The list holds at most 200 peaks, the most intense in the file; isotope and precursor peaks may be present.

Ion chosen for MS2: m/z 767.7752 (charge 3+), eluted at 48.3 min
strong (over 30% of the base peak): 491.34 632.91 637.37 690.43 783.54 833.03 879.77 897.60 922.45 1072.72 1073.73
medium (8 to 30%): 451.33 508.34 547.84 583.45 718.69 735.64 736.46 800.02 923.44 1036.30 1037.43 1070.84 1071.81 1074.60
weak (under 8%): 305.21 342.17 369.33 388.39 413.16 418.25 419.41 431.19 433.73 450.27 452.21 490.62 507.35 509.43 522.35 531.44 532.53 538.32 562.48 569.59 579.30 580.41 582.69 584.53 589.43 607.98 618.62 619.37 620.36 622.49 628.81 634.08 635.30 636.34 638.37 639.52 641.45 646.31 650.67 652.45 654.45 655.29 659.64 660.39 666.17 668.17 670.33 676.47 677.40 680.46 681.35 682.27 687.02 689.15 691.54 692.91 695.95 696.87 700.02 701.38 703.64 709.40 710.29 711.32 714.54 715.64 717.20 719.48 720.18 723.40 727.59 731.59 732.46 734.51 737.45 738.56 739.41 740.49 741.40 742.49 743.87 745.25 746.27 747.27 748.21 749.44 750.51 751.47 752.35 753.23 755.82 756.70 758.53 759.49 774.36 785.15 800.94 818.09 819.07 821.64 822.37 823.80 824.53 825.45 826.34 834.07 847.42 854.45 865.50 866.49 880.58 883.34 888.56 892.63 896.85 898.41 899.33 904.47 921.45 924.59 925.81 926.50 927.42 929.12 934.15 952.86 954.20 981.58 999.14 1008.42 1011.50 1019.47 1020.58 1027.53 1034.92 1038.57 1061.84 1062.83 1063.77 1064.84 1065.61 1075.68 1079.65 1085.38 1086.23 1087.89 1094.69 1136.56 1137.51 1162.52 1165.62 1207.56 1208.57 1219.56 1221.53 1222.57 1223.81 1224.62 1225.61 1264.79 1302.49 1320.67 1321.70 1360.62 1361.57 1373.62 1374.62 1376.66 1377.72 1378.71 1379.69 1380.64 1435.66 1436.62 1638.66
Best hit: [+304.2071]-K[+304.2071]EDIAVN[+0.9840]GEVEGK[+304.2071]
Assignment confidence: confident, 99%
PTMs: a TMTpro tag on the N-terminus, a TMTpro tag on K1, deamidation on N7 and a TMTpro tag on K13 | Elemental formula: C82[13C]21H172N18[15N]6O33 | Calculated monoisotopic mass: 2300.3045 Da | Precursor mass error: -0.3 ppm | Share of listed intensity explained: 51% | Bond coverage: 10 of 12 | Protein match: Neurofilament medium polypeptide (NEFM, P07197) | Protein's organism: Homo sapiens
Peak identities: y1 +K[+304.2071] (451.33) | y2 +G (508.34) | y3 +E (637.37) | y4 +V (736.46) | y5 +E (865.50) | y6 +G (922.45) | y7 +N[+0.9840] (1037.43) | y8 +V (1136.56) | y9 +A (1207.56) | y10 +I (1320.67) | b3 +[+304.2071]-K[+304.2071]ED (981.58) | b4++ +I (547.84) | b5 +A (1165.62) | b5++ (583.45) | b6++ +V (632.91) | b7++ +N[+0.9840] (690.43) | b9++ +GE (783.54) | b10++ +V (833.03) | b11++ +E (897.60) | y3-H2O (619.37) | b3++ or y2-NH3 (491.34) | y11++ or b8++ (718.69) | y1 isotope (452.21) | y2 isotope (509.43) | y3 isotope (638.37) | y5 isotope (866.49) | y6 isotope (923.44) | y7 isotope (1038.57) | y8 isotope (1137.51) | y9 isotope (1208.57) | y10 isotope (1321.70)

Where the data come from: Sample organism: Homo sapiens. Sample conditions: material: retina (macular punch inferior to fovea); mixed in multiplex: post-mortem interval 12 h and 18 h, 7 donors; fraction: high pH fraction 22% acetonitrile. Peptides were generated by digestion with trypsin. Spectra from Orbitrap Eclipse, fragmentation method CID. MS2 resolution: low (0.5 m/z tolerance).